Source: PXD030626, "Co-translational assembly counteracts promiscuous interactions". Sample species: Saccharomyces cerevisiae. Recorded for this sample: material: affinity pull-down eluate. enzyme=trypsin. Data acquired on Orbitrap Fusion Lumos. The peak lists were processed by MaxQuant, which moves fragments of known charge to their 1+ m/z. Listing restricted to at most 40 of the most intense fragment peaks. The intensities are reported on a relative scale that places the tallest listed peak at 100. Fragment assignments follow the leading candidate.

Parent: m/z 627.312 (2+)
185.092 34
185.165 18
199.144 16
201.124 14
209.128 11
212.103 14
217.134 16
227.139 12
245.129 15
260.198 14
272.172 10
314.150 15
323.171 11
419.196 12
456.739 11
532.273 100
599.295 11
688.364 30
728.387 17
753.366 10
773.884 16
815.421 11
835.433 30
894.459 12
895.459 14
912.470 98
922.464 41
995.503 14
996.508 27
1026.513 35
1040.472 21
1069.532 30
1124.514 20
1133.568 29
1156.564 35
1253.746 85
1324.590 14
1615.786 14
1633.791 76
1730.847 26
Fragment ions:
- y5, 532.273
- y7 +GV, 688.364
- y8 +F, 835.433
- y9 +S, 922.464
- y10 +F, 1069.532
- y11 +S, 1156.564
- b2 +PS, 185.092
- b4 +FS, 419.196
- b3-H2O, 314.150
Match: PSFSFGVPNSSK
Confidence: high, 99%
Other possibilities: none
Modified residues: none; Chemical formula: C57H84N14O18; Calculated monoisotopic mass: 1252.6088 Da; Source protein: Nucleoporin NUP2 (NUP2, P32499); Protein positions: 367-378; Observed mass: 1252.609 Da